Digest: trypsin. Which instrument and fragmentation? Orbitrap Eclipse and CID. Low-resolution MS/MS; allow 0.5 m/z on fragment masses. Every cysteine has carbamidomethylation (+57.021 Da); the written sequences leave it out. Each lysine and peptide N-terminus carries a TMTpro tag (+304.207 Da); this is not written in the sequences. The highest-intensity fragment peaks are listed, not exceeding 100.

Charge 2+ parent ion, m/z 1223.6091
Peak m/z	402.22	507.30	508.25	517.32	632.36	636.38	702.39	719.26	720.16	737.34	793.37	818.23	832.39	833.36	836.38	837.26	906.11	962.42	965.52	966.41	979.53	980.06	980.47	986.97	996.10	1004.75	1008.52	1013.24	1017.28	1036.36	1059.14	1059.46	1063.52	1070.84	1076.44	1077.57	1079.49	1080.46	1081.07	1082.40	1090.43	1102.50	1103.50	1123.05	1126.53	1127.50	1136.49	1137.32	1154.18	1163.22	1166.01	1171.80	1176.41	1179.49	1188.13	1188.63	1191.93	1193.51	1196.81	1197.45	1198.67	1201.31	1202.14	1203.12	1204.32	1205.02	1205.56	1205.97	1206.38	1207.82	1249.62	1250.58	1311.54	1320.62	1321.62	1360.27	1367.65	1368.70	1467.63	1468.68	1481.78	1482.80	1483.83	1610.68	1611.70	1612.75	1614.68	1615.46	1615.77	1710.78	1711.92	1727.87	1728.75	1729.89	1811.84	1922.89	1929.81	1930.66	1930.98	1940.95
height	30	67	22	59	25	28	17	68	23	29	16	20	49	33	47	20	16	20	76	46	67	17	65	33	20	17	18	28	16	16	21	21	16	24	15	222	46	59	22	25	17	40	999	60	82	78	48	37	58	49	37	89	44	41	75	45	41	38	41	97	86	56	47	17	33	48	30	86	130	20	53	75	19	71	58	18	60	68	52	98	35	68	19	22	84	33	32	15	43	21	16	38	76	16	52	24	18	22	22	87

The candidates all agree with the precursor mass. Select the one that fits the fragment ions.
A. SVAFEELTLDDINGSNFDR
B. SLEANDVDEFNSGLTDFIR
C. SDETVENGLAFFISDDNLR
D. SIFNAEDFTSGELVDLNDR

SDETVENGLAFFISDDNLR, option C.

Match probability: 0.99
Fragment ions: y10 (1197.45); y9 (1126.53); b6 (965.52); b10 (1320.62); y8 (979.53); b2 (507.30); y12 (1367.65); y4 (517.32); b10 13C (1321.62); b9 (1249.62); b11 (1467.63); y7 (832.39); b8 (1136.49); b5 (836.38); b7 (1079.49); b6 13C (966.41); y10-H2O (1179.49); b13 (1727.87); b8 13C (1137.32); y13 (1481.78); y7 13C (833.36); b12 (1614.68); y3 (402.22); b4 (737.34); b3 (636.38); y5 (632.36); y17-NH3 (1922.89); y14 (1610.68); b2 13C (508.25); b13-NH3 (1710.78); b5 13C (837.26); b13-NH3 13C (1711.92)